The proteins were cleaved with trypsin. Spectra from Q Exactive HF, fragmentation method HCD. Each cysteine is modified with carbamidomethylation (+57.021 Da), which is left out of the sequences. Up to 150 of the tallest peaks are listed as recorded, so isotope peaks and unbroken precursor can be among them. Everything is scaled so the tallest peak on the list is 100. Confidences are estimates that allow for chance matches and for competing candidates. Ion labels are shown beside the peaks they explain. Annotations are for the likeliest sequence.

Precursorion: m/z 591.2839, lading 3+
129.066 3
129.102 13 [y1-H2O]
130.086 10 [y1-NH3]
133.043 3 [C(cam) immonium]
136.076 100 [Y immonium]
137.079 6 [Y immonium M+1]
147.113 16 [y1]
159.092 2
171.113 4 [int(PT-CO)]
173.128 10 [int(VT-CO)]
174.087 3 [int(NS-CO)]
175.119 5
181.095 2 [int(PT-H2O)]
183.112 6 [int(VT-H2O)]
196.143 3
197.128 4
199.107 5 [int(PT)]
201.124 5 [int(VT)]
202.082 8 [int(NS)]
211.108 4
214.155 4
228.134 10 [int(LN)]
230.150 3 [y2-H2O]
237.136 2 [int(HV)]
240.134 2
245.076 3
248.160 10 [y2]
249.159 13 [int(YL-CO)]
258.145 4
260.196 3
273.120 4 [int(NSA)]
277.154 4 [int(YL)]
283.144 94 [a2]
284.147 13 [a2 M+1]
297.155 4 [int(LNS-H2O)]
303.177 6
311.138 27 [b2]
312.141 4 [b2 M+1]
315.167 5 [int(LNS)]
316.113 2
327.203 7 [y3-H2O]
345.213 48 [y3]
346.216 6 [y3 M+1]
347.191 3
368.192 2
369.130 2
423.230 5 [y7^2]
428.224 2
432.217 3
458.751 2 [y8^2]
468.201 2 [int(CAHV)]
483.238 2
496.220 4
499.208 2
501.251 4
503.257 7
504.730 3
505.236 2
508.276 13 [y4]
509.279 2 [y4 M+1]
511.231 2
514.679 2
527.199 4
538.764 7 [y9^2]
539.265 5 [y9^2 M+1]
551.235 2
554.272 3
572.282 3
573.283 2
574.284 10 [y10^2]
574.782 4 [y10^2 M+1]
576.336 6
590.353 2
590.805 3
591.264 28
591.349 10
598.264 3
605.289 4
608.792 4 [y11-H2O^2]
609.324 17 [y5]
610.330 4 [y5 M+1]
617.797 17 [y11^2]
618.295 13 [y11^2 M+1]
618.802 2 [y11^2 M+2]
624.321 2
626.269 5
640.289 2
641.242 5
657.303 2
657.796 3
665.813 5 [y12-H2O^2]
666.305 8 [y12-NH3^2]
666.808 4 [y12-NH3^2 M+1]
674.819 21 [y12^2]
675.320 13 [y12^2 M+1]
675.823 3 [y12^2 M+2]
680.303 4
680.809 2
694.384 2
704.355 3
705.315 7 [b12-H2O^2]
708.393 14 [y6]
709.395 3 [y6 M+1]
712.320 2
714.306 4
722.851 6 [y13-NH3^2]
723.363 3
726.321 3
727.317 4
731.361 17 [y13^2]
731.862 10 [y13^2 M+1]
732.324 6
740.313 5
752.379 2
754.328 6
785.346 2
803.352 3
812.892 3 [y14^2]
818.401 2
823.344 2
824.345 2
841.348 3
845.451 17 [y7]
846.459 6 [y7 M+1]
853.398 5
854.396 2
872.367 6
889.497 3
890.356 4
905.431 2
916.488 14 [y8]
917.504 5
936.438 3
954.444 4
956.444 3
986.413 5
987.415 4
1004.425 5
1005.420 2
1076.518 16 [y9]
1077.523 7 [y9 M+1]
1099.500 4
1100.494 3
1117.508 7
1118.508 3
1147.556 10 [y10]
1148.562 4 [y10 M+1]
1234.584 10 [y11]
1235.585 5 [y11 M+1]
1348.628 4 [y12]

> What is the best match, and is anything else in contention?
FYLNSACAHVTYPTK
Match probability: 0.99
Alternatives: none close

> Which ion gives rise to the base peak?
The peak at m/z 136.076 belongs to Y immonium, i.e. the immonium ion of tyrosine.

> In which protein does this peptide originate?
4-deoxy-L-threo-5-hexosulose-uronate ketol-isomerase (kduI, D8DVQ3), residues 167 to 181.

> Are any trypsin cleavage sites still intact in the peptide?
No site was missed.